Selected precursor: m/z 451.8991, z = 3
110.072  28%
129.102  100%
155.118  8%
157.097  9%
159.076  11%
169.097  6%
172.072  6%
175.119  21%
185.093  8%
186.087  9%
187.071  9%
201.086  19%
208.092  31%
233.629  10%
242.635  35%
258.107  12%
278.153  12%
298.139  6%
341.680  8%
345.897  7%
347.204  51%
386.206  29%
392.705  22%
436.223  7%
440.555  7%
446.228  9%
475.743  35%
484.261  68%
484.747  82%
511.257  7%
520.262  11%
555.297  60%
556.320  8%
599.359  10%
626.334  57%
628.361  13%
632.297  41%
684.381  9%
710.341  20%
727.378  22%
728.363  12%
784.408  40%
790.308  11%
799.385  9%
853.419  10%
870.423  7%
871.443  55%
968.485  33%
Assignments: 175.119 = y1 +R | 347.204 = y3 +TA | 484.261 = y4 +H | 242.635 = y4^2 | 555.297 = y5 +A | 278.153 = y5^2 | 626.334 = y6 +A | 727.378 = y7 +T | 784.408 = y8 +G | 392.705 = y8^2 | 871.443 = y9 +S | 436.223 = y9^2 | 968.485 = y10 +P | 484.747 = y10^2 | 520.262 = y11^2 +A | 386.206 = b4 | 728.363 = b8 | 799.385 = b9 +A | 870.423 = b10 +A | 233.629 = y4-18^2 | 475.743 = y10-18^2 | 511.257 = y11-18^2 | 298.139 = b3-17 | 185.093 = b4-17^2 | 710.341 = b8-18 | 853.419 = b10-17 | 446.228 = p-17^3 | 159.076 = GT internal | 169.097 = AP internal | 187.071 = AD internal | 258.107 = ADA internal | 110.072 = immonium H
Proposed sequence: KADAPSGTAAHTAR, probability 99%
Monoisotopic mass: 1352.6797 Da
Bond coverage: 10 of 13
Protein's organism: Amycolatopsis mediterranei
Neutral mass: 1352.675 Da
Order taken from the database: K1-D3, T12-A13

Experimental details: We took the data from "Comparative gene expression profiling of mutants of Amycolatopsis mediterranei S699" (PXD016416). The sample comes from Amycolatopsis mediterranei S699. The sample: material: cells. The digest was prepared with trypsin. Acquisition instrument: Q Exactive.